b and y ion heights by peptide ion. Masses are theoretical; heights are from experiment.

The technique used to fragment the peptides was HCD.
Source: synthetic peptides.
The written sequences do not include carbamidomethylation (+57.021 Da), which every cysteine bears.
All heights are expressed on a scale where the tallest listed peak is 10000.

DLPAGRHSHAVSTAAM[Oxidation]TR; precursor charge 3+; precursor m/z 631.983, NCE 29
[
229.118 1296 (b2)
326.171 185 (b3)
486.244 2222 (b9²⁺)
494.239 926 (y4)
521.763 4259 (b10²⁺)
530.764 926 (y10²⁺)
565.276 1111 (y5)
571.297 3149 (b11²⁺)
574.280 370 (y11²⁺)
614.813 741 (b12²⁺)
666.324 1296 (y6)
747.390 370 (b7)
749.371 1111 (y14²⁺)
753.356 4629 (y7)
784.889 1851 (y15²⁺)
809.891 185 (b16²⁺)
833.416 10000 (y16²⁺)
834.422 2778 (b8)
852.424 2963 (y8)
923.461 1667 (y9)
]

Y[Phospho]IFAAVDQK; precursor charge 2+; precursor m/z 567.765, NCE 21
[
147.113 400 (y1)
275.171 800 (y2)
357.121 4800 (b2)
389.708 500 (y7²⁺)
390.198 2500 (y3)
446.250 200 (y8²⁺)
489.267 2600 (y4)
504.189 3501 (b3)
560.304 4399 (y5)
575.227 2100 (b4)
631.341 5098 (y6)
646.264 1700 (b5)
745.332 1300 (b6)
778.409 10000 (y7)
860.359 300 (b7)
891.493 200 (y8)
988.418 200 (b8)
]

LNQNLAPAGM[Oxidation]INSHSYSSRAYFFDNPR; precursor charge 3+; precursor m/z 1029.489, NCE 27
[
175.119 513 (y1)
228.134 641 (b2)
272.172 256 (y2)
356.193 1025 (b3)
386.215 2051 (y3)
470.236 1025 (b4)
583.320 1025 (b5)
654.357 897 (b6)
805.373 256 (y13²⁺)
974.440 385 (y16²⁺)
1030.982 385 (y17²⁺)
1104.500 256 (y18²⁺)
1133.011 897 (y19²⁺)
1168.529 256 (y20²⁺)
1185.580 6284 (y9)
1217.056 10000 (y21²⁺)
1252.574 3333 (y22²⁺)
1309.116 769 (y23²⁺)
1366.138 513 (y24²⁺)
1430.167 256 (y25²⁺)
]

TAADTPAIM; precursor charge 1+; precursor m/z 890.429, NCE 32
[
150.058 500 (y1)
173.092 2700 (b2)
244.129 1100 (b3)
263.142 4900 (y2)
334.180 700 (y3)
359.156 2500 (b4)
431.232 10000 (y4)
460.204 3000 (b5)
532.280 800 (y5)
557.257 600 (b6)
628.294 1700 (b7)
741.378 800 (b8)
]

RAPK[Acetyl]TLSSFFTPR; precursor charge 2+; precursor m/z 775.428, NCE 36
[
175.119 6602 (y1)
228.146 4299 (b2)
272.172 8198 (y2)
325.198 800 (b3)
355.221 1100 (b6²⁺)
373.219 1000 (y3)
495.304 900 (b4)
596.352 1899 (b5)
661.859 2700 (y11²⁺)
709.436 900 (b6)
796.468 900 (b7)
841.420 2800 (y7)
883.500 5098 (b8)
954.504 3000 (y8)
1030.568 7202 (b9)
1055.552 5000 (y9)
1177.636 3301 (b10)
1225.658 1100 (y10)
1278.684 6802 (b11)
1322.710 10000 (y11)
1393.747 6802 (y12)
]

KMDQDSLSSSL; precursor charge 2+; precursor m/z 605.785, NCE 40
[
132.102 7998 (y1)
219.134 10000 (y2)
260.143 600 (b2)
306.166 400 (y3)
309.631 400 (b5²⁺)
375.170 1500 (b3)
453.205 500 (b8²⁺)
503.228 900 (b4)
618.255 2900 (b5)
705.287 5601 (b6)
818.371 2300 (b7)
905.403 600 (b8)
]

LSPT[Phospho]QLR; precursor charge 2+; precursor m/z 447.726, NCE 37
[
175.119 10000 (y1)
201.123 6099 (b2)
288.203 4199 (y2)
347.668 9302 (y5²⁺)
416.262 8301 (y3)
]

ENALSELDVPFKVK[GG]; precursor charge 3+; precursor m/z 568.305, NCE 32
[
131.081 100 (y1²⁺)
244.093 600 (b2)
261.156 1000 (y1)
315.130 1801 (b3)
360.224 1600 (y2)
366.724 4900 (y5²⁺)
428.214 700 (b4)
488.319 1700 (y3)
515.246 300 (b5)
635.388 1801 (y4)
644.289 500 (b6)
732.440 10000 (y5)
757.373 300 (b7)
831.509 700 (y6)
872.400 1000 (b8)
946.536 600 (y7)
]

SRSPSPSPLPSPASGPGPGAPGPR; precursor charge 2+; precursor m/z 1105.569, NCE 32
[
331.172 5000 (b3)
426.246 10000 (y4)
1117.575 5000 (y13)
1301.660 10000 (y15)
1784.893 5000 (b20)
]

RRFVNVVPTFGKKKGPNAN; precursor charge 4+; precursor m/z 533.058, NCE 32
[
133.061 7856 (y1)
204.098 2142 (y2)
386.732 3572 (b6²⁺)
436.267 10000 (b7²⁺)
457.264 1428 (y9²⁺)
472.215 714 (y5)
484.793 1428 (b8²⁺)
510.640 1428 (b13³⁺)
524.295 2856 (y15³⁺)
530.799 714 (y10²⁺)
535.317 9287 (b9²⁺)
553.339 2142 (b14³⁺)
572.346 1428 (b15³⁺)
600.310 1428 (y6)
604.697 1428 (b16³⁺)
608.851 2856 (b10²⁺)
629.849 2856 (y12²⁺)
637.362 5713 (b11²⁺)
642.711 3572 (b17³⁺)
666.390 4285 (b18³⁺)
701.409 2142 (b12²⁺)
728.405 2142 (y7)
913.521 1428 (y9)
]

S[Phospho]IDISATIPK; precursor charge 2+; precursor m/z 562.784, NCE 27
[
147.113 1801 (y1)
244.166 7998 (y2)
281.090 700 (b2)
357.250 600 (y3)
396.117 1300 (b3)
458.297 1000 (y4)
529.334 1801 (y5)
616.366 9902 (y6)
729.451 4900 (y7)
844.477 10000 (y8)
957.562 400 (y9)
]

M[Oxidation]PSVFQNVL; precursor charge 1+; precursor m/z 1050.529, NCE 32
[
231.170 222 (y2)
245.095 10000 (b2)
332.127 3445 (b3)
345.213 889 (y3)
431.196 5669 (b4)
473.272 889 (y4)
578.264 5557 (b5)
620.340 1111 (y5)
706.323 3555 (b6)
820.366 3999 (b7)
903.493 889 (y8)
919.434 3110 (b8)
]